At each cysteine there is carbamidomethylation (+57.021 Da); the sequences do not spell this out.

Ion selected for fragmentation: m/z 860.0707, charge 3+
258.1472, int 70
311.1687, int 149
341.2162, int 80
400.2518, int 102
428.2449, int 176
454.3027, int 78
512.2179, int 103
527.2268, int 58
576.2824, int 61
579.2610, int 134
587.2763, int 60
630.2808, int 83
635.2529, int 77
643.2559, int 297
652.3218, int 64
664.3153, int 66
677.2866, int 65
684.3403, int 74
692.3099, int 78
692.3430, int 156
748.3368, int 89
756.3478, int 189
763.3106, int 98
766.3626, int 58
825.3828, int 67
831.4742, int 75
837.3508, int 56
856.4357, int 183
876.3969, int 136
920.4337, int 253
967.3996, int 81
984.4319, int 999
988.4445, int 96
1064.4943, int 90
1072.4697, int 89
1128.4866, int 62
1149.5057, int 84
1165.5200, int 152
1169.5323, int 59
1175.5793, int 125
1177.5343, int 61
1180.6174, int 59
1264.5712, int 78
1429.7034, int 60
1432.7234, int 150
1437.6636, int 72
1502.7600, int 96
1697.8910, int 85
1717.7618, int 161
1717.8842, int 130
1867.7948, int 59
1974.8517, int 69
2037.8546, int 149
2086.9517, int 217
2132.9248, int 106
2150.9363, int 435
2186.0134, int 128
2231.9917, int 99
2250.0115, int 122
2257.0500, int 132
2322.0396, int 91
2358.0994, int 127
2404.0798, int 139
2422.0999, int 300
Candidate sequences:
1. GVTAVIGNHYYQFGSPMIMM[Oxidation]M[Oxidation]AK [95%]
Modified residues: oxidation on M20 and oxidation on M21
Molecular formula: C114H176N28O32S4
Monoisotopic mass: 2577.1888 Da
Precursor mass error: +0.6 ppm
Intensity explained: 63%
Bond coverage: 12 of 22
Order not fixed by the main ion series: G1-V2, G7-Y11, G14-S15, P16-M17, M20-K23
Annotation: b3 (258.15), b4-H2O (311.17), int. AVIG (341.22), a5 (400.25), b5 (428.24), y4 (512.22), y9-H2O++ (527.23), y5-CH4SO (579.26), y5 (643.26), b12++ (652.32), y6-CH4SO (692.34), y6 (756.35), y8-CH4SO (920.43), y8-NH3 (967.40), y8 (984.43), y10-CH4SO (1064.49), y10 (1128.49), b11 (1175.58), y17 (2037.85), y18-CH4SO (2086.95), y18-H2O (2132.92), y18 (2150.94), y19-CH4SO (2186.01), y19-H2O (2231.99), y19 (2250.01), y20-CH4SO (2257.05), y21-CH4SO (2358.10), y21-H2O (2404.08), y21 (2422.10)

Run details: Protease: trypsin. Source instrument: timsTOF Pro.